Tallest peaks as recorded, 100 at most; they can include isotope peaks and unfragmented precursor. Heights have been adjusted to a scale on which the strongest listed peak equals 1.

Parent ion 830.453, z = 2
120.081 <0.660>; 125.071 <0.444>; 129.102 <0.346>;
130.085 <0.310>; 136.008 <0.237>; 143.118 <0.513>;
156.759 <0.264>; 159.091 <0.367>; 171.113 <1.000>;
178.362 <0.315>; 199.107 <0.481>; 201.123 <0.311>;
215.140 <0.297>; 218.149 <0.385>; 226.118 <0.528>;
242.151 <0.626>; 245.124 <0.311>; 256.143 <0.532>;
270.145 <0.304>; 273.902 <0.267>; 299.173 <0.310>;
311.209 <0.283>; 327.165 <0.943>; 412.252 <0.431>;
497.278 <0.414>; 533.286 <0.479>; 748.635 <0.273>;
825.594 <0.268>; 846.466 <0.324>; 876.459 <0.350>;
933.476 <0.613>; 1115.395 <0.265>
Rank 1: TPAGIFNLAEISDLAK
Match probability: 0.85
PTMs: none | Elemental formula: C75H122N18O24 | Calculated monoisotopic mass: 1658.8879 Da | Backbone bonds with an ion: 6 of 15 | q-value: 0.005 | Measured neutral mass: 1658.891 Da | Cleavage: one end was not made by the enzyme
Peaks accounted for:
120.081	imm F
129.102	y1-H2O
130.085	y1-NH3
171.113	a2
199.107	b2
201.123	y2-NH3
218.149	y2
226.118	int. PAG
242.151	a3
270.145	b3
327.165	b4
533.286	y5
846.466	y8

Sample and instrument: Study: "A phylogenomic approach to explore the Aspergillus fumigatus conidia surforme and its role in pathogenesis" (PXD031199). Sample conditions: material: conidial surface peptides (trypsin shaving); medium: potato dextrose agar. The digest was prepared with trypsin. MS instrument: Q Exactive HF.